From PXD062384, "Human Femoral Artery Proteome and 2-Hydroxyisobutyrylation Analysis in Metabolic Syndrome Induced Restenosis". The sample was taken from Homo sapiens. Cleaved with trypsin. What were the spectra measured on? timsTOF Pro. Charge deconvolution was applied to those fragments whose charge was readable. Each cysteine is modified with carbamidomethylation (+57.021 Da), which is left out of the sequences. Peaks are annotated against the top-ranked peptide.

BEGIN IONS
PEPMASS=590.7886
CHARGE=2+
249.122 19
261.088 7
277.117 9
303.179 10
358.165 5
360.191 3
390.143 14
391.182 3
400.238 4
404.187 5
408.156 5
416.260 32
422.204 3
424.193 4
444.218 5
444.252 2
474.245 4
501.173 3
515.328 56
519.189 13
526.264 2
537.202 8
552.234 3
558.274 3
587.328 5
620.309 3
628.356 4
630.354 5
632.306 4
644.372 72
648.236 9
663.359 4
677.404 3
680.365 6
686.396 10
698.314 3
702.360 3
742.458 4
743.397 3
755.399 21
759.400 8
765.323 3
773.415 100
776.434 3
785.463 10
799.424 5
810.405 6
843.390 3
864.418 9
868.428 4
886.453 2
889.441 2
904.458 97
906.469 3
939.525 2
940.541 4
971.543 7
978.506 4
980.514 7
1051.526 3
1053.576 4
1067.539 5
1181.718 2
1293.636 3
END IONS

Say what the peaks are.
303.179 (y2), 416.260 (y3), 515.328 (y4), 644.372 (y5), 773.415 (y6), 904.458 (y7), 1051.526 (y8), 526.264 (y8++), 277.117 (b2), 408.156 (b3), 537.202 (b4), 765.323 (b6), 755.399 (y6-H2O), 886.453 (y7-H2O), 444.218 (y7-NH3++), 390.143 (b3-H2O), 519.189 (b4-H2O), 648.236 (b5-H2O), 249.122 (a2), 261.088 (int ME)

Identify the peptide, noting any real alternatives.
* EFMEEVIQR, 99%

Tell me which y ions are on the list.
y2, y3, y4, y5, y6, y7 and y8.

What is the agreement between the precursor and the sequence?
theoretical_mz=590.7870; error=+2.7 ppm.